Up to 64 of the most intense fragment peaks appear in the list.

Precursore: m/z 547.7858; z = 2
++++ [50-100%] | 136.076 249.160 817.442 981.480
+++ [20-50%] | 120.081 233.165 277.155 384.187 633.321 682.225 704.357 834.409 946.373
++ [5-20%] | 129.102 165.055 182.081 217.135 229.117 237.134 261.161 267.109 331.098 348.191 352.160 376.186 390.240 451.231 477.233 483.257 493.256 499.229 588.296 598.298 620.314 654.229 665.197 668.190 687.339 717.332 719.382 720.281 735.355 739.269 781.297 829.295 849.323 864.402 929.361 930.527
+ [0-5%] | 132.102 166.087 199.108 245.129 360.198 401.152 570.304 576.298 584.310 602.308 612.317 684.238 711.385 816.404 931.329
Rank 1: IFDVHVHEV
Posterior probability: 99%
Close rivals: none
Chemical formula: C51H75N13O14; Calculated mass: 1093.5556 Da; Error: +1.3 ppm; Intensity explained: 32%; Bonds covered: 6 of 8; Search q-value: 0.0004; Protein: Plexin-B2 (PLXNB2, O15031); Protein's organism: Homo sapiens
Fragment assignments:
- 981.48: y(8)
- 120.08: immonium F
- 834.41: y(7)
- 233.17: a(2)
- 384.19: y(3)
- 620.31: y(5)
- 451.23: int DVHV
- 376.19: b(3)
- 483.26: y(4)
- 719.38: y(6)
- 352.16: int DVH
- 348.19: a(3)
- 261.16: b(2)
- 499.23: int FDVH
- 229.12: y(2)-18
- 360.20: y(6)(2+)
- 612.32: b(5)
- 602.31: y(5)-18
- 816.40: y(7)-18
- 711.39: b(6)

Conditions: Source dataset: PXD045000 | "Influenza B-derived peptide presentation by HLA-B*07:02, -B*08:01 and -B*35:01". The sample under study is from Homo sapiens. The sample: strain: C1R.B*35:01; material: B-lymphoblastoid cells; genotype: transfected with HLA-B*35:01; treatment: uninfected; extract: HLA class I peptides immunopurified with W6/32 antibody; fraction: pool 9. The peptides under study were measured in the absence of a protease digestion step. Instrument | Q Exactive.